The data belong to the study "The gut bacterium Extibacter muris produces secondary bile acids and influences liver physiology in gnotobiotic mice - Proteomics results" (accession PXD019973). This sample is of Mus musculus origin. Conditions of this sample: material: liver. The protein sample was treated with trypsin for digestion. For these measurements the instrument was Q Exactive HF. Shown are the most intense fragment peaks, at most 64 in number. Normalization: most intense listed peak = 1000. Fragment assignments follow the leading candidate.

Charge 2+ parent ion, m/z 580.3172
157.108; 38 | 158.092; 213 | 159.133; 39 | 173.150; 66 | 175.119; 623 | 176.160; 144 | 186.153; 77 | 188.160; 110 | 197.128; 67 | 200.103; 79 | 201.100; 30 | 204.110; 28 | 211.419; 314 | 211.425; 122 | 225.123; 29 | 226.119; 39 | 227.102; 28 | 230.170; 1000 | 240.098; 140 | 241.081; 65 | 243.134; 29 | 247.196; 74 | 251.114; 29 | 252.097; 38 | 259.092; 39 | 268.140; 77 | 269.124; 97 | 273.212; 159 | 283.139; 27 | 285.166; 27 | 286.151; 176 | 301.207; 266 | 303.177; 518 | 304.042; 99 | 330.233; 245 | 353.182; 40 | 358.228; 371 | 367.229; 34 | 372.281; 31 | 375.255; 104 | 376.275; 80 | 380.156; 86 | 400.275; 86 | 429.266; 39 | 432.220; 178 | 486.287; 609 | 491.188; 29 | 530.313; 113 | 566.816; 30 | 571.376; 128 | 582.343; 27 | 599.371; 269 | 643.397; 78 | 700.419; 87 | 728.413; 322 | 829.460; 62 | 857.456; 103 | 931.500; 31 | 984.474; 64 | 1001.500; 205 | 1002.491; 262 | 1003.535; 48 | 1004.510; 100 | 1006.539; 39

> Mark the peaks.
ion	m/z
y1-18	157.108
y1-17	158.092
y1	175.119
internal LE-18	225.123
tag ion	230.170
internal EE-18	241.081
internal LE	243.134
internal EE	259.092
y2-18	285.166
y2-17	286.151
y2	303.177
a1	330.233
b1	358.228
y3	432.220
b2	486.287
a3	571.376
b3-17	582.343
b3	599.371
a4	700.419
b4	728.413
a5	829.460
b5	857.456

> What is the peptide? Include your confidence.
[TMT6plex]-QQLEEQR [0.99]

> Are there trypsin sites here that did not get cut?
Missed sites: 0.

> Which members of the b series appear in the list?
b1, b2, b3, b4 and b5.

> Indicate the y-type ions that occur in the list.
y1, y2 and y3.

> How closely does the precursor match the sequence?
Theory gives m/z 580.3171; the error is then +0.2 ppm.